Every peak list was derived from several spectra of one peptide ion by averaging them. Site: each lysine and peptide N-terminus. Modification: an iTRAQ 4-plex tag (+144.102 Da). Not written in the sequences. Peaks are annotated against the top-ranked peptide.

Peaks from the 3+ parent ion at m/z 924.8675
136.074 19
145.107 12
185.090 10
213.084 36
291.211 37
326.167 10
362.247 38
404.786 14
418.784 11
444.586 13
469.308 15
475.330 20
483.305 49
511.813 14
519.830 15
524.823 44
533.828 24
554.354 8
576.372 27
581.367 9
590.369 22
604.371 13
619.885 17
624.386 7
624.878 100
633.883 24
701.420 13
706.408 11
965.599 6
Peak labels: imm(Y) at 136.074 | intact tag at 145.107 | int(PD-CO) at 185.090 | int(PD) at 213.084 | y1 at 291.211 | int(LPD) at 326.167 | y2 at 362.247 | b3^2+ at 418.784 | y3 at 475.330 | b4^2+ at 483.305 | b5-H2O^2+ at 524.823 | b5^2+ at 533.828 | b6-H2O^2+ at 581.367 | b6^2+ at 590.369 | y4 at 604.371 | b7-H2O^2+ at 624.878 | b7^2+ at 633.883 | b8-H2O^2+ at 706.408 | b4 at 965.599
Assignment: KKFETLSYLPDLSDVELAK
Est. probability: 99%
Calculated mass: 2771.5808 Da | Explained intensity: 78% | Stretches of unproven order: K1-F3, Y8-V15

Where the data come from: The material is from Arabidopsis thaliana. The experiment used HCD for fragmentation.